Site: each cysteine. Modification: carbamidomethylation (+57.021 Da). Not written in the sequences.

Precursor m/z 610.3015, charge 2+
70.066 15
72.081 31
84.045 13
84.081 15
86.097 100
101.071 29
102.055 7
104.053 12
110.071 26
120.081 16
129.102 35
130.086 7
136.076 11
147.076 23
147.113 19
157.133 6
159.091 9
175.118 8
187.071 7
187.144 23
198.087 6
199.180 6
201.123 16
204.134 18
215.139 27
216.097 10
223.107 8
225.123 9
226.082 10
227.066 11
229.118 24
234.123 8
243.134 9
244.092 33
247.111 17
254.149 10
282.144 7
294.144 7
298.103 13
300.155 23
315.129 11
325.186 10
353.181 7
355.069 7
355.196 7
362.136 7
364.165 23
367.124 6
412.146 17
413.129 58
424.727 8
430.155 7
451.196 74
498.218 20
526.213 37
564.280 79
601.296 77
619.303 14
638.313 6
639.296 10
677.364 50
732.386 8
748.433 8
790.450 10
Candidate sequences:
1) QDADLLLSCGK, near certain
Formula: C50H86N14O19S | Calculated mass: 1218.5914 Da | Bonds covered: 9 of 10 | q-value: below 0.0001 | From protein: Protein transport protein SEC31 (CNAG_04803, J9VT51) | Observed mass: 1218.588 Da | Order taken from the database: Q1-D2
Ion assignments:
84.045,imm(Q-NH3)
84.081,imm(K-NH3)
86.097,imm(L/I)
101.071,a1
129.102,y1-H2O
130.086,y1-NH3
147.113,y1
187.071,internal DA
201.123,internal LS
204.134,y2
216.097,a2
226.082,b2-H2O
227.066,b2-NH3
229.118,internal DL
244.092,b2
298.103,b3-NH3
300.155,internal ADL
315.129,b3
364.165,y3
412.146,b4-H2O
413.129,b4-NH3
430.155,b4
451.196,y4
526.213,b5-NH3
564.280,y5
601.296,parent-H2O^2
638.313,b6-H2O
639.296,b6-NH3
677.364,y6
790.450,y7

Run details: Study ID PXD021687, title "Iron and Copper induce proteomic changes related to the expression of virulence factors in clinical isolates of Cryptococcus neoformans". Species sampled: Cryptococcus neoformans VNI. Recorded for this sample: strain: clinical isolate 2807 (VNI); material: cytoplasmic protein extract of yeast cells; medium: minimal medium. The peptides result from digestion with trypsin. Spectra from Q Exactive HF.